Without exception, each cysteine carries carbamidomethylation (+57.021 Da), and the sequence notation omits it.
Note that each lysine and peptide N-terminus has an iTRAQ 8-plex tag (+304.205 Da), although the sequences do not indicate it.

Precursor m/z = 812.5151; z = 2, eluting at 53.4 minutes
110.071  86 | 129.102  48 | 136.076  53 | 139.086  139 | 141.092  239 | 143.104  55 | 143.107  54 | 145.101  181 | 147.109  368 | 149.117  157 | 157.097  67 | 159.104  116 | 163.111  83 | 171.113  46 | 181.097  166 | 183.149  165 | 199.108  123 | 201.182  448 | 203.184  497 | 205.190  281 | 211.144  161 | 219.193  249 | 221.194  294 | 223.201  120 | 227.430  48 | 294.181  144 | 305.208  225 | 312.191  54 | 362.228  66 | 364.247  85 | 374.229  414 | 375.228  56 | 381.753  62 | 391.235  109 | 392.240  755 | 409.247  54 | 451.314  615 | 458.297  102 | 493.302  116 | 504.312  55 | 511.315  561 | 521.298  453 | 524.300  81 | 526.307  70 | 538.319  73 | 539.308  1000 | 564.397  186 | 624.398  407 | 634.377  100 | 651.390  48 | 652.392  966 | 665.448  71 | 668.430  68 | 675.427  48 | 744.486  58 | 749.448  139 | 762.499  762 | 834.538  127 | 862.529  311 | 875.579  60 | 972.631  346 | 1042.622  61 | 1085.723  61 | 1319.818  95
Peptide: SFLPLPTIK, 99%
Modified residues: only the fixed ones
Elemental formula: C64[13C]14H130N16[15N]2O18
Theoretical neutral mass: 1623.0221 Da
Mass error: -4.0 ppm
Matched intensity: 60%
Measured neutral mass: 1623.016 Da
Order not shown by the fragments: none
Explained peaks:
| m/z | ion |
|---|---|
| 451.31 | y1 +K |
| 564.40 | y2 +I |
| 665.45 | y3 +T |
| 762.50 | y4 +P |
| 381.75 | y4²⁺ |
| 875.58 | y5 +L |
| 972.63 | y6 +P |
| 1085.72 | y7 +L |
| 392.24 | b1 +S |
| 539.31 | b2 +F |
| 652.39 | b3 +L |
| 749.45 | b4 +P |
| 862.53 | b5 +L |
| 744.49 | y4-H2O |
| 521.30 | b2-H2O |
| 634.38 | b3-H2O |
| 1042.62 | b7-H2O |
| 364.25 | a1 |
| 511.32 | a2 |
| 624.40 | a3 |
| 834.54 | a5 |
| 183.15 | int(LP-CO) |
| 211.14 | int(LP) |
| 294.18 | int(LPT-H2O) |
| 312.19 | int(LPT) |
| 305.21 | tag ion |

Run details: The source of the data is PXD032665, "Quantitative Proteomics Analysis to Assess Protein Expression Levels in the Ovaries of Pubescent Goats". The material is from Capra hircus. Conditions of this sample: strain: Anhui white goat; material: ovary; itraq mix: prepubertal and pubertal ovaries. The proteins had been digested by trypsin. Spectrometer: Q Exactive HF.